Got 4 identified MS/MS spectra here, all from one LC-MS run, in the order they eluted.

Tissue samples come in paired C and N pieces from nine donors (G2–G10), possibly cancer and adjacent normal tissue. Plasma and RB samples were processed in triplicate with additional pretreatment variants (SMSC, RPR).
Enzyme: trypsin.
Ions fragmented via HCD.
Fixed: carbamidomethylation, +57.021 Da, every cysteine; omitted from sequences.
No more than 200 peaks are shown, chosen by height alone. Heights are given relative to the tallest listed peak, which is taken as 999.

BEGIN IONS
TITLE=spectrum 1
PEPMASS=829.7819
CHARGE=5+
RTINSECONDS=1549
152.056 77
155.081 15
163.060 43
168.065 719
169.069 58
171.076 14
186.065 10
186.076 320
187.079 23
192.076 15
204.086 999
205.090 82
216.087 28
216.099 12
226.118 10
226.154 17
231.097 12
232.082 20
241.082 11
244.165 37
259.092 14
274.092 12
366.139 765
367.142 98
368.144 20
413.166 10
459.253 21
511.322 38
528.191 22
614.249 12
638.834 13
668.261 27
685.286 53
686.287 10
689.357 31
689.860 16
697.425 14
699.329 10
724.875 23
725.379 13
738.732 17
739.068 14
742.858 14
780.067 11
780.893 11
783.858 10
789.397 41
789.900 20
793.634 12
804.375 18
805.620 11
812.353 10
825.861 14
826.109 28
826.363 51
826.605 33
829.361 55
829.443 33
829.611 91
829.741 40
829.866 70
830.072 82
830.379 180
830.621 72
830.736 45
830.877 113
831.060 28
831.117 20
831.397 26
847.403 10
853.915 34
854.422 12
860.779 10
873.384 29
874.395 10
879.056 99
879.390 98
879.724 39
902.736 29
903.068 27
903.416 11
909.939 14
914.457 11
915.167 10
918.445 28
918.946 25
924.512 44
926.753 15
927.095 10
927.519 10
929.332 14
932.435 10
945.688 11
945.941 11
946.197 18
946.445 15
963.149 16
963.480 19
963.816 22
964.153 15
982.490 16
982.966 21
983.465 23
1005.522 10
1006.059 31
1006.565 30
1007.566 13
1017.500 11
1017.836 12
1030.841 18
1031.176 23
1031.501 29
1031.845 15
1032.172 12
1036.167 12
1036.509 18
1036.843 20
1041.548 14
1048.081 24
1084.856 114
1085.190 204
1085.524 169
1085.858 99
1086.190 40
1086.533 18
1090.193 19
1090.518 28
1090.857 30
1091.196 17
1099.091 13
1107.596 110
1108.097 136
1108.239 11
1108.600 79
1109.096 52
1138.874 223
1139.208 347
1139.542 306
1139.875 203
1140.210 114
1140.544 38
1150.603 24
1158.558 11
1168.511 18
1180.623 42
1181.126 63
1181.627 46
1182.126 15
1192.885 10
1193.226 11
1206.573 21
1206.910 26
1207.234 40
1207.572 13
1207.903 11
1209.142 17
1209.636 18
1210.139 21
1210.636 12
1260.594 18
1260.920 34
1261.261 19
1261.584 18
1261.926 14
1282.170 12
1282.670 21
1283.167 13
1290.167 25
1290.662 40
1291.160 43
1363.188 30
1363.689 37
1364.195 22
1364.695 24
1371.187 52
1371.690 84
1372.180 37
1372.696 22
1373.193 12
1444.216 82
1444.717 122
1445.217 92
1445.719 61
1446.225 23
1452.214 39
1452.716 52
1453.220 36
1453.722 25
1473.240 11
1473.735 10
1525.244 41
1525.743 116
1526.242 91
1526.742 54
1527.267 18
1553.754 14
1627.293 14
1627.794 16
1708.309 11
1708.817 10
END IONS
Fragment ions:
244.17  y2 +PK
511.32  y5 +GPL
697.43  y7 +SV
927.52  y9 +TE
226.15  y2-H2O
168.07  oxonium HexNAc-2H2O
186.08  oxonium HexNAc-H2O
204.09  oxonium HexNAc
366.14  oxonium HexHexNAc
528.19  oxonium Hex2HexNAc
738.73  Y1^3
914.46  Y4^3
1006.06  Y0^2
1107.60  Y1^2
1180.62  Y1+Fuc^2
1209.14  Y2^2
1282.17  Y2+Fuc^2
1290.17  Y3^2
1371.19  Y4^2
1452.21  Y5^2
155.08  internal GP
231.10  internal TE
169.07  oxonium HexNAc-2H2O 13C
187.08  oxonium HexNAc-H2O 13C
205.09  oxonium HexNAc 13C
367.14  oxonium HexHexNAc 13C
368.14  oxonium HexHexNAc 13C2
739.07  Y1^3 13C
1006.57  Y0^2 13C
1108.10  Y1^2 13C
1108.60  Y1^2 13C2
1109.10  Y1^2 13C3
1181.13  Y1+Fuc^2 13C
1181.63  Y1+Fuc^2 13C2
1182.13  Y1+Fuc^2 13C3
1209.64  Y2^2 13C
1210.14  Y2^2 13C2
1210.64  Y2^2 13C3
1282.67  Y2+Fuc^2 13C
1283.17  Y2+Fuc^2 13C2
1290.66  Y3^2 13C
1291.16  Y3^2 13C2
1371.69  Y4^2 13C
1372.18  Y4^2 13C2
1452.72  Y5^2 13C
1453.22  Y5^2 13C2
1453.72  Y5^2 13C3
Best hit: KLHINHNN[+2133.7717]LTESVGPLPK
Probability: 90%
PTMs: an N-glycan of composition HexNAc5Hex6Fuc1 on N8
Theoretical neutral mass: 4143.8728 Da

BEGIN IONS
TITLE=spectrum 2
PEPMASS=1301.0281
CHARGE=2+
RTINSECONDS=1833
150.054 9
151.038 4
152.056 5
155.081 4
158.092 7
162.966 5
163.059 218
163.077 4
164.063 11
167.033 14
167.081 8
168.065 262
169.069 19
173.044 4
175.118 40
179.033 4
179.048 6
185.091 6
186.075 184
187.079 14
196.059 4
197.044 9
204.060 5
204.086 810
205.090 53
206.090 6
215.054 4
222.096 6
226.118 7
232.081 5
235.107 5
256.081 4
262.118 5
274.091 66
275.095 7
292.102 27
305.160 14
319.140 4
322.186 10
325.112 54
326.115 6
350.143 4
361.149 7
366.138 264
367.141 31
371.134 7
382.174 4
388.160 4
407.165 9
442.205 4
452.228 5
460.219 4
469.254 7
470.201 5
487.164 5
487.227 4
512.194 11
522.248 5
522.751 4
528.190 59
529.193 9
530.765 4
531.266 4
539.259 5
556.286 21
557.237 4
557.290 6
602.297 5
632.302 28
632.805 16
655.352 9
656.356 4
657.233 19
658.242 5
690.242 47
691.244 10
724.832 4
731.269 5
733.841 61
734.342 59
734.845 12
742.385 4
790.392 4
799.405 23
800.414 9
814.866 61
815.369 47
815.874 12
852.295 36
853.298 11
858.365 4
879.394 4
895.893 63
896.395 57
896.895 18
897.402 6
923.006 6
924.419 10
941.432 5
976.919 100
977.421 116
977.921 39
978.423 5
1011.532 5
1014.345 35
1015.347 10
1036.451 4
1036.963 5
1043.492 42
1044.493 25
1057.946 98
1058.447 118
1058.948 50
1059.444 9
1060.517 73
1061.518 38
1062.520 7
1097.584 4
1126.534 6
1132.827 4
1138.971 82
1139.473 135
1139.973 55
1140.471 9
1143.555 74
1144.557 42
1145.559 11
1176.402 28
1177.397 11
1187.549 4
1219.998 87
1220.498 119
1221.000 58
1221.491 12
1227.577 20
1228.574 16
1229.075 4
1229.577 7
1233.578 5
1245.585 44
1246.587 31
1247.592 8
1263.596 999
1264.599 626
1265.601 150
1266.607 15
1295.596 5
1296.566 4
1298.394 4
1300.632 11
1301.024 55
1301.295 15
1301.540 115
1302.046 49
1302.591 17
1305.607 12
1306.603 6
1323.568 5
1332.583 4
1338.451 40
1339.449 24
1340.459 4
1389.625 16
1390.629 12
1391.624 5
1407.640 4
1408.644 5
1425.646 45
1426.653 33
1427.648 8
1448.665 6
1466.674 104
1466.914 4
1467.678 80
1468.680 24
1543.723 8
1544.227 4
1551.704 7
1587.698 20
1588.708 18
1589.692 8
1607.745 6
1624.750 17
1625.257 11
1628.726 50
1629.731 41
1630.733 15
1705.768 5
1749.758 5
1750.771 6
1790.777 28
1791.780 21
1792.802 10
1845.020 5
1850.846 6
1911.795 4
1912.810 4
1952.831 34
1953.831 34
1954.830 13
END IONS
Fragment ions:
175.12  y1 +R
322.19  y2 +F
556.29  y4 +SF
799.41  y7 +GSV
305.16  y2-NH3
168.07  oxonium HexNAc-2H2O
186.08  oxonium HexNAc-H2O
204.09  oxonium HexNAc
366.14  oxonium HexHexNAc
528.19  oxonium Hex2HexNAc
632.30  Y1^2
733.84  Y2^2
814.87  Y3^2
895.89  Y4^2
976.92  Y5^2
1060.52  Y0
1263.60  Y1
1466.67  Y2
1628.73  Y3
1790.78  Y4
1952.83  Y5
1301.02  parent^2
235.11  internal SF
382.17  internal SFF
169.07  oxonium HexNAc-2H2O 13C
187.08  oxonium HexNAc-H2O 13C
205.09  oxonium HexNAc 13C
206.09  oxonium HexNAc 13C2
367.14  oxonium HexHexNAc 13C
529.19  oxonium Hex2HexNAc 13C
557.29  y4 13C
632.81  Y1^2 13C
734.34  Y2^2 13C
734.85  Y2^2 13C2
800.41  y7 13C
815.37  Y3^2 13C
815.87  Y3^2 13C2
896.40  Y4^2 13C
896.90  Y4^2 13C2
897.40  Y4^2 13C3
977.42  Y5^2 13C
977.92  Y5^2 13C2
978.42  Y5^2 13C3
1061.52  Y0 13C
1062.52  Y0 13C2
1264.60  Y1 13C
1265.60  Y1 13C2
1266.61  Y1 13C3
1467.68  Y2 13C
1468.68  Y2 13C2
1629.73  Y3 13C
1630.73  Y3 13C2
1791.78  Y4 13C
1953.83  Y5 13C
1954.83  Y5 13C2
Best hit: FNGSVSFFR plus an N-glycan near 1541 Da; its composition is open
Probability: 90%

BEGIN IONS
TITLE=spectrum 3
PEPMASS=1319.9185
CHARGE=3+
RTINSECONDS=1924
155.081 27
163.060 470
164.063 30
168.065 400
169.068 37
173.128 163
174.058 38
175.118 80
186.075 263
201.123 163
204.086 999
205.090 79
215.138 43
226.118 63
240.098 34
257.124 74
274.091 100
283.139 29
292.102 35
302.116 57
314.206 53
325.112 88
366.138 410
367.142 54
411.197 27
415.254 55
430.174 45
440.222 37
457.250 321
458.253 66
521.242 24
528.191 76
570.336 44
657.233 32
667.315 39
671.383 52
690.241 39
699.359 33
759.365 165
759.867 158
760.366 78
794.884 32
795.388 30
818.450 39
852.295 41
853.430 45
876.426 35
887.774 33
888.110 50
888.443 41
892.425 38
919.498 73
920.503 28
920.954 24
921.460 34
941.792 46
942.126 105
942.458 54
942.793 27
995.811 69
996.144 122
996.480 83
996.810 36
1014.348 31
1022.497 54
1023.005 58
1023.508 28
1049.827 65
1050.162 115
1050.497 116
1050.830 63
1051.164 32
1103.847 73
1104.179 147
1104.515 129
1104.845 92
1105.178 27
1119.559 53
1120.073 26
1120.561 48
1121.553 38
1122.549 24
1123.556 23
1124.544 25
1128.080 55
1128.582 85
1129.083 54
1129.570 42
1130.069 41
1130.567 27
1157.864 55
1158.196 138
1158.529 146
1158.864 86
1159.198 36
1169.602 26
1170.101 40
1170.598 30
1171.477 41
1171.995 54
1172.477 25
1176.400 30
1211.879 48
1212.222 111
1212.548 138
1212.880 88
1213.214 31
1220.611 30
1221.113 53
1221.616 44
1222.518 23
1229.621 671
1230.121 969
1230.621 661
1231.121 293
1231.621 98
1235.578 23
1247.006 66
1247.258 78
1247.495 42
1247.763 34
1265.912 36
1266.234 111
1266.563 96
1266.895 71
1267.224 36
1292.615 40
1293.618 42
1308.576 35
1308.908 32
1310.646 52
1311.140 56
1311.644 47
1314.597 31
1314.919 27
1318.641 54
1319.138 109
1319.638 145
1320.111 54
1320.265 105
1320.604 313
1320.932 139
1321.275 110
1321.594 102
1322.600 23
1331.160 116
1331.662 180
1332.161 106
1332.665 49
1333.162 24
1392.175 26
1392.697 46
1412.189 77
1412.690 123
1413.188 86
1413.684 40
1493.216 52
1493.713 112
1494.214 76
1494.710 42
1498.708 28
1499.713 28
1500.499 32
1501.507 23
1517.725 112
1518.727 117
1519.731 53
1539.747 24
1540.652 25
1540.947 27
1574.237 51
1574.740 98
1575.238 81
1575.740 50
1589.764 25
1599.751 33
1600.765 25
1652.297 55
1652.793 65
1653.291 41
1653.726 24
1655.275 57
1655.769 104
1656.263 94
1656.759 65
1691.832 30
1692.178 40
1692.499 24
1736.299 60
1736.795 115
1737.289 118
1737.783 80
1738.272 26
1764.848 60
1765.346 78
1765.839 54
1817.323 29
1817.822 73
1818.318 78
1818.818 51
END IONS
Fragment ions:
175.12  y1 +R
457.25  y4 +PAN
570.34  y5 +I
671.38  y6 +T
818.45  y7 +F
919.50  y8 +T
920.95  y17^2
201.12  b2 +TV
314.21  b3 +L
415.25  b4 +T
440.22  y4-NH3
173.13  a2
168.07  oxonium HexNAc-2H2O
186.08  oxonium HexNAc-H2O
204.09  oxonium HexNAc
366.14  oxonium HexHexNAc
528.19  oxonium Hex2HexNAc
887.77  Y2^3
941.79  Y3^3
995.81  Y4^3
1049.83  Y5^3
1128.08  Y0^2
1229.62  Y1^2
1331.16  Y2^2
1412.19  Y3^2
1493.22  Y4^2
1574.24  Y5^2
215.14  internal LT
283.14  internal PAN
521.24  internal PATNH
169.07  oxonium HexNAc-2H2O 13C
205.09  oxonium HexNAc 13C
367.14  oxonium HexHexNAc 13C
458.25  y4 13C
888.11  Y2^3 13C
888.44  Y2^3 13C2
920.50  y8 13C
921.46  y17^2 13C
942.13  Y3^3 13C
942.46  Y3^3 13C2
942.79  Y3^3 13C3
996.14  Y4^3 13C
996.48  Y4^3 13C2
996.81  Y4^3 13C3
1050.16  Y5^3 13C
1050.50  Y5^3 13C2
1050.83  Y5^3 13C3
1128.58  Y0^2 13C
1129.08  Y0^2 13C2
1230.12  Y1^2 13C
1230.62  Y1^2 13C2
1231.12  Y1^2 13C3
1331.66  Y2^2 13C
1332.16  Y2^2 13C2
1332.67  Y2^2 13C3
1412.69  Y3^2 13C
1413.19  Y3^2 13C2
1413.68  Y3^2 13C3
1493.71  Y4^2 13C
1494.21  Y4^2 13C2
1494.71  Y4^2 13C3
1574.74  Y5^2 13C
1575.24  Y5^2 13C2
1575.74  Y5^2 13C3
Best hit: TVLTPATNHMGNVTFTIPANR carrying about 1703 Da of N-glycan of unsettled composition
Probability: 90%

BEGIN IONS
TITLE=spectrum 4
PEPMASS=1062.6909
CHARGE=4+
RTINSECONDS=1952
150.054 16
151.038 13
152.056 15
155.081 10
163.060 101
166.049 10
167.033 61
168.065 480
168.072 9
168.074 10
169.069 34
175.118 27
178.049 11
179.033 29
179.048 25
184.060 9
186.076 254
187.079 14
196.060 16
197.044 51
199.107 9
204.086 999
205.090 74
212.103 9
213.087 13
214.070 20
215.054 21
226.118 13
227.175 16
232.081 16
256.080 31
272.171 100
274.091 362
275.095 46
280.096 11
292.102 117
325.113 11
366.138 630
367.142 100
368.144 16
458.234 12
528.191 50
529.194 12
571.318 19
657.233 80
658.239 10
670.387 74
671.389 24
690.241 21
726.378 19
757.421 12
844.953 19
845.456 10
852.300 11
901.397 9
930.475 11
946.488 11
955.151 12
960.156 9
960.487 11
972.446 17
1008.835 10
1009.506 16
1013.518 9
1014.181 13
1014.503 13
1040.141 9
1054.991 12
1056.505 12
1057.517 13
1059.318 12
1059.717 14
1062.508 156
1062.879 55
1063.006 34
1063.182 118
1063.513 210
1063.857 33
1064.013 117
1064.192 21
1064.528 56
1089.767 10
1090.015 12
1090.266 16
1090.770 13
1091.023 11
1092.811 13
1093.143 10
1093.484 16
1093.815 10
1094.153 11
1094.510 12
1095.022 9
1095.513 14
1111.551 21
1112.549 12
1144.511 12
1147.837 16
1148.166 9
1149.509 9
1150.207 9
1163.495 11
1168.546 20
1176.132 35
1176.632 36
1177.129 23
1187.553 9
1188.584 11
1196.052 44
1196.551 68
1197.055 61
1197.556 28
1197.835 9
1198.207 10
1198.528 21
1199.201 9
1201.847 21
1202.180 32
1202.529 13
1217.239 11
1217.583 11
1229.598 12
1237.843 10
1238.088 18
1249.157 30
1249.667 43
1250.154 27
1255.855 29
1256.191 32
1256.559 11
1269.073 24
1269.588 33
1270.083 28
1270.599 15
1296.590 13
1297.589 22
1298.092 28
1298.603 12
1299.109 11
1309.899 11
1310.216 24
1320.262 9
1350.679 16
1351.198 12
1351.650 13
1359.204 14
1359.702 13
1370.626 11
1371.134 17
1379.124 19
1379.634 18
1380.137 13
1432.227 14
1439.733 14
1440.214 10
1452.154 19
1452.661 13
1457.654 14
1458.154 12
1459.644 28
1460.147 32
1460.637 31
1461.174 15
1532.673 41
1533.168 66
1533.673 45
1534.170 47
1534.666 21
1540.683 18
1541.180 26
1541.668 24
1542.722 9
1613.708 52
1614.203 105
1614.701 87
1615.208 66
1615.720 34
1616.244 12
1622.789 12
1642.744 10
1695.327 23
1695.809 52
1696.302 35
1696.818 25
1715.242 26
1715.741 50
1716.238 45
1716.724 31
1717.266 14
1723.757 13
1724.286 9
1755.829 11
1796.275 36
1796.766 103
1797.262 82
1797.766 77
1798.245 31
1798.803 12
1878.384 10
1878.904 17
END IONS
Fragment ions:
175.12  y1 +R
272.17  y2 +P
726.38  y6
1202.53  b12-NH3
168.07  oxonium HexNAc-2H2O
186.08  oxonium HexNAc-H2O
204.09  oxonium HexNAc
274.09  oxonium NeuAc-H2O
292.10  oxonium NeuAc
366.14  oxonium HexHexNAc
528.19  oxonium Hex2HexNAc
657.23  oxonium HexHexNAcNeuAc
1094.51  Y3^2
1256.56  Y5^2
155.08  internal PG
212.10  internal PN
213.09  internal DP
169.07  oxonium HexNAc-2H2O 13C
187.08  oxonium HexNAc-H2O 13C
205.09  oxonium HexNAc 13C
275.10  oxonium NeuAc-H2O 13C
367.14  oxonium HexHexNAc 13C
368.14  oxonium HexHexNAc 13C2
529.19  oxonium Hex2HexNAc 13C
658.24  oxonium HexHexNAcNeuAc 13C
Best hit: GPGPSPNWTLDPEPR with an N-glycan of about 2628 Da, composition not settled
Probability: 90%